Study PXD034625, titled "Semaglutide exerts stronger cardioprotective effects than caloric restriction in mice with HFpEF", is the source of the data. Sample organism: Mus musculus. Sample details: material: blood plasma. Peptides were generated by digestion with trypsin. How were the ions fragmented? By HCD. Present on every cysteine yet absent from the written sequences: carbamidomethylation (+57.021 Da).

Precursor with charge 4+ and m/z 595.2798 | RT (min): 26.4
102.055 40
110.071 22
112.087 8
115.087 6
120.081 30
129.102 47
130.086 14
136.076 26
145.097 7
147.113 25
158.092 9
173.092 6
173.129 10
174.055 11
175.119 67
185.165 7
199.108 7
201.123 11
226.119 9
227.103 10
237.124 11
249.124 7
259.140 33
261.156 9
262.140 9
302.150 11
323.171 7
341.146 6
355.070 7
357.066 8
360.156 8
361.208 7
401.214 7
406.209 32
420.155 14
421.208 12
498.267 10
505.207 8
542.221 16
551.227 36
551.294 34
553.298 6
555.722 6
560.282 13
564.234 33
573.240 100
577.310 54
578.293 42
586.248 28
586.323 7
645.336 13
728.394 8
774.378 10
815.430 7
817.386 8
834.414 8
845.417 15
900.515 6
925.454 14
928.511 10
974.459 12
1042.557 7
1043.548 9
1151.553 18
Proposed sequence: W(+31.99)KKPFDPENTEEAEFHVDK, 0.85; or anything else, 0.15
Intensity explained: 25%; Bond coverage: 9 of 18; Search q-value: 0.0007; Source protein: Alpha-1-antitrypsin 1-2 (Serpina1b, P22599); Taxon: Mus musculus; Stretches of unproven order: W1-D6, P7-E11
Explained peaks: 102.055 [imm E] | 110.071 [imm H] | 120.081 [imm F] | 129.102 [y1-H2O] | 130.086 [y1-NH3] | 147.113 [y1] | 262.140 [y2] | 323.171 [y5++] | 361.208 [y3] | 498.267 [y4] | 645.336 [y5] | 774.378 [y6] | 817.386 [b6-NH3] | 834.414 [b6] | 845.417 [y7] | 974.459 [y8]